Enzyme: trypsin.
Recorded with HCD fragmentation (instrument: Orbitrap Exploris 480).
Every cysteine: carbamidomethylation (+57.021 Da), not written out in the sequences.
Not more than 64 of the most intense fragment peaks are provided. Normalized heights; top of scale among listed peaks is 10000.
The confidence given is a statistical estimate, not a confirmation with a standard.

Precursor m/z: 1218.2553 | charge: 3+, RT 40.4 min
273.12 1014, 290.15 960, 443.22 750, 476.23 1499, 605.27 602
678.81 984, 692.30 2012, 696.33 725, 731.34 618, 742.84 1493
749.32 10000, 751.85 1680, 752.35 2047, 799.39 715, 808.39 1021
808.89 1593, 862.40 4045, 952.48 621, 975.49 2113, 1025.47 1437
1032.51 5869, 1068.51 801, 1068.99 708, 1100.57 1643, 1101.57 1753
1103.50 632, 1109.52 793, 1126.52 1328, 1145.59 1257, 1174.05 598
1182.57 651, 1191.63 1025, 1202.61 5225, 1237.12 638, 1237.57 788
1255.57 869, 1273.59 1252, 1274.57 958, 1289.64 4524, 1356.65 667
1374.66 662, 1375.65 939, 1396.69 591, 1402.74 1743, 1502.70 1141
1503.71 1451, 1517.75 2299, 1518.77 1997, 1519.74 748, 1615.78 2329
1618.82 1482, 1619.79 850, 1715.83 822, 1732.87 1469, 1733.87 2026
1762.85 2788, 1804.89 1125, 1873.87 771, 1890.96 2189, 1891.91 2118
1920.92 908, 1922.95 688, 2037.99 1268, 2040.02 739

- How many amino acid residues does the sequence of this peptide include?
  A total of 35 residues.

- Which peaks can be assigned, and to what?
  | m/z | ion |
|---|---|
| 290.15 | y_2 |
| 476.23 | y_3 |
| 605.27 | y_4 |
| 692.30 | y_5 |
| 749.32 | y_6 |
| 862.40 | y_7 |
| 975.49 | y_8 |
| 1032.51 | y_9 |
| 1145.59 | y_10 |
| 1202.61 | y_11 |
| 1289.64 | y_12 |
| 1402.74 | y_13 |
| 1517.75 | y_14 |
| 1618.82 | y_15 |
| 1732.87 | y_16 |
| 2037.99 | y_19 |
| 273.12 | b_3 |
| 443.22 | b_5 |
| 1025.47 | b_11 |
| 1126.52 | b_12 |
| 1273.59 | b_13 |
| 1374.66 | b_14 |
| 1502.70 | b_15 |
| 751.85 | b_15++ |
| 1615.78 | b_16 |
| 808.39 | b_16++ |
| 1762.85 | b_17 |
| 1920.92 | b_19 |
| 1068.51 | b_21++ |
| 1182.57 | b_23++ |
| 1715.83 | y_16-NH3 |
| 1873.87 | y_18-NH3 |
| 1255.57 | b_13-H2O |
| 678.81 | b_14-H2O++ |
| 742.84 | b_15-H2O++ |
| 799.39 | b_16-H2O++ |
| 1174.05 | b_23-NH3++ |
| 752.35 | b_15++ M+1 |
| 808.89 | b_16++ M+1 |
| 1375.65 | b_14 M+1 |
| 1503.71 | b_15 M+1 |
| 1733.87 | y_16 M+1 |

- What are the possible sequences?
  SGQVATDHTGATFTQLFSANTDLSGLGLIGSEWDR, very high

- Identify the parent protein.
  Pentapeptide repeat protein (MXAN_5913, Q1CZX3), residues 38 to 72.

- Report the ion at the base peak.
  The peak at m/z 749.32 belongs to y_6, i.e. the last 6 residues (GSEWDR), charge 1+.

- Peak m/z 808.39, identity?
  Ion: b_16++. m/z: 808.39. Corresponds to the first 16 residues (SGQVATDHTGATFTQL), charge 2+.

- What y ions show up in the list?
  y2, y3, y4, y5, y6, y7, y8, y9, y10, y11, y12, y13, y14, y15, y16 and y19.